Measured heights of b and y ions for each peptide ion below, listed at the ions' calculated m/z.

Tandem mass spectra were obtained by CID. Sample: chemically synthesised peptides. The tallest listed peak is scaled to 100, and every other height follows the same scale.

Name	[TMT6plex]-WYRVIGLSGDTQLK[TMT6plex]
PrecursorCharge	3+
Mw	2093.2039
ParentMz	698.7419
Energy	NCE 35
m/z	intensité	attribution
359.7367	1.0	y4++
368.2106	6.0	b3++
376.2757	35.0	y1
416.2495	6.0	b1
417.2502	4.0	y5++
474.2869	4.0	b5++
489.3598	35.0	y2
502.7976	5.0	b6++
545.8189	12.0	y8++
559.3396	12.0	b7++
574.3297	2.0	y9++
579.3129	4.0	b2
602.8557	7.0	b8++
617.4184	18.0	y3
631.3664	9.0	b9++
680.4059	29.0	y11++
688.8798	100.0	b10++
718.4661	74.0	y4
735.4139	3.0	b3
739.4037	12.0	b11++
758.4564	3.0	y12++
803.4330	36.0	b12++
833.4930	7.0	y5
834.4824	6.0	b4
839.9881	12.0	y13++
859.9750	10.0	b13++
890.5145	10.0	y6
947.5665	7.0	b5
977.5465	12.0	y7
1004.5879	3.0	b6
1090.6306	2.0	y8
1117.6720	4.0	b7
1147.6520	5.0	y9
1204.7040	2.0	b8
1260.7361	1.0	y10
1261.7255	2.0	b9
1359.8044	2.0	y11
1376.7524	5.0	b10

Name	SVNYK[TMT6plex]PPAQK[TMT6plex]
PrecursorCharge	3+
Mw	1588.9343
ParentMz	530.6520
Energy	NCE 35
m/z	intensité	attribution
187.1077	2.0	b2
301.1506	3.0	b3
336.7157	2.0	y4++
376.2757	14.0	y1
385.2421	100.0	y5++
411.2396	29.0	b5++
459.7660	8.0	b6++
464.2140	4.0	b4
504.3343	10.0	y2
508.2923	8.0	b7++
543.8109	10.0	b8++
563.8711	12.0	y6++
575.3714	2.0	y3
607.8402	6.0	b9++
645.4027	8.0	y7++
672.4242	10.0	y4
702.4242	17.0	y8++
769.4769	55.0	y5
821.4719	38.0	b5

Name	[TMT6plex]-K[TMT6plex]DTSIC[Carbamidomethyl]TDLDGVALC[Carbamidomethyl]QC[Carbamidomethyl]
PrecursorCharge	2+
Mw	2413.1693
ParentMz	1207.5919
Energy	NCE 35
m/z	intensité	attribution
467.1377	16.0	y3
580.2218	7.0	y4
587.4281	9.0	b1
651.2589	11.0	y5
690.3657	40.0	b8++
702.4550	34.0	b2
746.9077	8.0	b9++
750.3273	3.0	y6
803.5027	8.0	b3
804.4212	52.0	b10++
807.3488	22.0	y7
832.9319	63.0	b11++
882.4661	42.0	b12++
890.5347	11.0	b4
917.9847	91.0	b13++
922.3757	4.0	y8
974.5267	42.0	b14++
1003.6188	26.0	b5
1035.4598	13.0	y9
1054.5420	11.0	b15++
1118.5713	25.0	b16++
1150.4867	1.0	y10
1163.6494	8.0	b6
1251.5344	1.0	y11
1264.6971	6.0	b7
1379.7241	59.0	b8
1411.5651	3.0	y12
1492.8081	19.0	b9
1607.8351	100.0	b10
1664.8566	8.0	b11
1712.7288	3.0	y15
1763.9249	42.0	b12
1834.9620	20.0	b13
1948.0461	19.0	b14